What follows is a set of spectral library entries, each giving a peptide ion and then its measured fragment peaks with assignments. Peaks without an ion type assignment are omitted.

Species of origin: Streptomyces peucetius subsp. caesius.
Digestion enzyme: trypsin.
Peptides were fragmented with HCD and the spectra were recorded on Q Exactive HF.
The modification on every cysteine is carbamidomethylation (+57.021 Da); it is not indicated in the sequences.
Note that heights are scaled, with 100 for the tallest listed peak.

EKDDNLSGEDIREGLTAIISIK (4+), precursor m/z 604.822
(347.23, 100.0) [y3+],
(807.96, 93.2) [y15++],
(460.31, 88.8) [y4+],
(657.42, 80.6) [y12++],
(851.47, 63.6) [y16++],
(602.24, 49.4) [b5+],
(260.20, 43.0) [y2+],
(573.40, 42.4) [y5+],
(584.23, 42.3) [b5-H2O+],
(644.43, 38.1) [y6+],
(201.12, 36.5) [internal LS],
(240.14, 33.1) [b2-H2O+],
(585.22, 32.0) [b5-NH3+],
(470.19, 26.6) [b4-H2O+],
(745.48, 25.6) [y7+],
(173.13, 23.1) [internal LS-CO],
(197.13, 22.3) [internal LT-H2O],
(714.93, 21.8) [y13++],
(355.16, 21.5) [b3-H2O+],
(842.47, 20.6) [y16-H2O++],
(345.10, 20.2) [internal DDN],
(697.32, 18.5) [b6-H2O+],
(215.14, 17.9) [internal LT],
(258.14, 16.5) [b2+],
(183.11, 15.6) [internal LS-H2O]
Probability: 0.99

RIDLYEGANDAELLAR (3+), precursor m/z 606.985
(847.43, 100.0) [b7+],
(472.32, 99.9) [y4+],
(498.30, 97.5) [b4+],
(601.37, 93.3) [y5+],
(661.37, 93.2) [b5+],
(672.40, 90.6) [y6+],
(136.08, 88.0) [immonium Y],
(175.12, 87.5) [y1+],
(385.22, 84.0) [b3+],
(790.40, 67.9) [b6+],
(359.24, 60.1) [y3+],
(787.43, 55.0) [y7+],
(901.47, 53.0) [y8+],
(246.16, 42.4) [y2+],
(918.47, 35.5) [b8+],
(890.47, 30.6) [a8+],
(633.37, 27.3) [a5+],
(230.08, 23.2) [internal ND],
(884.44, 22.4) [y8-NH3+],
(1029.54, 21.9) [y10+],
(829.43, 20.6) [b7-H2O+],
(342.21, 17.7) [y3-NH3+],
(129.07, 17.6) [internal GA],
(358.14, 17.4) [internal GAND],
(158.09, 16.1) [y1-NH3+],
(157.13, 16.1) [internal LA-CO],
(186.09, 14.1) [internal AN],
(185.13, 13.8) [internal LA],
(1147.55, 12.9) [b10+],
(229.13, 12.6) [y2-NH3+],
(243.11, 11.6) [internal GAN],
(201.09, 11.2) [internal AE],
(424.22, 10.4) [b7++],
(187.07, 10.2) [internal EG],
(159.08, 9.8) [internal EG-CO],
(368.19, 9.3) [b3-NH3+],
(583.36, 9.2) [y5-H2O+],
(900.46, 8.8) [b8-H2O+],
(1012.51, 8.2) [y10-NH3+]
Probability: 0.99

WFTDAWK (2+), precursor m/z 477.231
(159.09, 100.0) [immonium W],
(120.08, 25.0) [immonium F],
(147.11, 22.6) [y1+],
(333.19, 18.8) [y2+],
(620.30, 18.7) [y5+],
(84.08, 18.2) [immonium K-NH3],
(129.10, 17.7) [y1-H2O+],
(130.09, 14.6) [y1-NH3+],
(306.16, 13.5) [a2+],
(404.23, 12.8) [y3+],
(767.37, 12.5) [y6+],
(288.12, 10.7) [internal TDA],
(519.25, 8.9) [y4+],
(364.15, 5.5) [internal FTD],
(435.19, 5.3) [internal FTDA],
(74.06, 4.7) [immonium T],
(316.17, 3.0) [y2-NH3+],
(474.20, 2.8) [internal TDAW]
Probability: 0.99

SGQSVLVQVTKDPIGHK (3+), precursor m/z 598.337
(551.33, 100.0) [y5+],
(145.06, 57.2) [b2+],
(895.50, 54.4) [y8+],
(994.57, 45.4) [y9+],
(300.19, 41.0) [internal SVL],
(129.10, 39.5) [y1-H2O+],
(213.16, 38.9) [internal VL],
(667.89, 36.6) [y12++],
(185.16, 32.2) [internal VL-CO],
(553.31, 27.7) [y10-NH3++],
(187.11, 25.6) [internal SV],
(611.35, 25.2) [y11++],
(228.13, 24.4) [internal VQ],
(273.12, 23.6) [b3+],
(534.31, 23.2) [y5-NH3+],
(1122.63, 21.7) [y10+],
(1105.61, 20.6) [y10-NH3+],
(159.11, 19.5) [internal SV-CO],
(341.19, 18.9) [y3+],
(186.09, 18.4) [internal GQ],
(794.46, 18.1) [y7+],
(552.81, 17.6) [y10-H2O++],
(760.94, 17.1) [y14++],
(666.36, 16.6) [y6+],
(561.82, 16.5) [y10++],
(201.12, 16.3) [internal VT],
(147.11, 15.5) [y1+],
(195.09, 15.0) [internal GH],
(342.14, 14.8) [b4-H2O+],
(1221.68, 14.7) [y11+],
(284.17, 12.7) [y2+],
(130.09, 11.6) [y1-NH3+],
(360.15, 10.8) [b4+],
(255.11, 10.8) [b3-H2O+],
(183.11, 10.7) [internal VT-H2O],
(266.16, 9.7) [y2-H2O+],
(399.26, 9.6) [internal SVLV]
Probability: 0.99